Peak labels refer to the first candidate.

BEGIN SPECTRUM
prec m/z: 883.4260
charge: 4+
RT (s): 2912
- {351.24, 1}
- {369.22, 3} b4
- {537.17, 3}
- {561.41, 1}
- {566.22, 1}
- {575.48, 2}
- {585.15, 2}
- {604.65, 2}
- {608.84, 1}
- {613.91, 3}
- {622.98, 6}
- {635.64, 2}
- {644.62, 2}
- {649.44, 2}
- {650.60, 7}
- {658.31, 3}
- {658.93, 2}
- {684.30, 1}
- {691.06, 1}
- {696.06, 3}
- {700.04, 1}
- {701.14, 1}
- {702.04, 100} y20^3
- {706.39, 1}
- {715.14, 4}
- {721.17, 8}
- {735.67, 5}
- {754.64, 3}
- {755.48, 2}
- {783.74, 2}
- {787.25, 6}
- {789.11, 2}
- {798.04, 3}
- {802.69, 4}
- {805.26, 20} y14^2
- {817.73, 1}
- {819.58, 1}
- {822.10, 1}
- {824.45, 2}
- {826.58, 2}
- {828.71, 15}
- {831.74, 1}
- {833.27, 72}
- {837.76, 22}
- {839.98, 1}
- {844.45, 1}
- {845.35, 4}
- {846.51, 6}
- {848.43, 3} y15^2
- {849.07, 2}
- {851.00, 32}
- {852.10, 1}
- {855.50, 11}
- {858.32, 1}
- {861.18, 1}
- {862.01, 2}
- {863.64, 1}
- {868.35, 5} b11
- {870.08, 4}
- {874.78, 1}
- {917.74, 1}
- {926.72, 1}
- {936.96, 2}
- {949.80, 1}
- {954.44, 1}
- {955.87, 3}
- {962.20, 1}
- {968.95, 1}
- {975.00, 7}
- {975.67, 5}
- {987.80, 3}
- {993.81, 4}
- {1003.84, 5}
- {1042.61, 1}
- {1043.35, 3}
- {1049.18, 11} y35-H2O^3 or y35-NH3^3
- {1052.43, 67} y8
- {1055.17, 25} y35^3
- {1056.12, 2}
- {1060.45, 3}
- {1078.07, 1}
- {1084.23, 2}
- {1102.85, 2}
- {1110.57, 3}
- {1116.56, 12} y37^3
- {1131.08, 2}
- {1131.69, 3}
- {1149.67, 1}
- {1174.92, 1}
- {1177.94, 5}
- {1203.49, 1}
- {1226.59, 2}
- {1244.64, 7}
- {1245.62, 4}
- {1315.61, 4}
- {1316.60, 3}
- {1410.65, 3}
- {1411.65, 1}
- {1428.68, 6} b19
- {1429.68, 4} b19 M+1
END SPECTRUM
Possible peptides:
1. (+42.01)-AAPSPSGGGGSGGGSGSGTPGPVGSPAPGHPAVSSM(+15.99)QGK(+229.16): very strong, 98%
Chemical formula: C143[13C]4H233N44[15N]O54S; Precursor error: +1.5 ppm; Intensity explained: 41%; From protein: Dual specificity mitogen-activated protein kinase kinase 4 (MAP2K4, P45985); Protein's organism: Homo sapiens; Observed mass: 3529.675 Da; Order taken from the database: A1-A2, P3-S4, P5-S11, G12-T19, P20-G24, P26-P31, A32-K39

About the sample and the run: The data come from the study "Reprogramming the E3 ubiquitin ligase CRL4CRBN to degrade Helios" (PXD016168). The origin of the sample is Homo sapiens. Proteins were subjected to digestion with trypsin. Setup: Orbitrap Fusion Lumos, CID. MS2 resolution: low (0.5 m/z tolerance).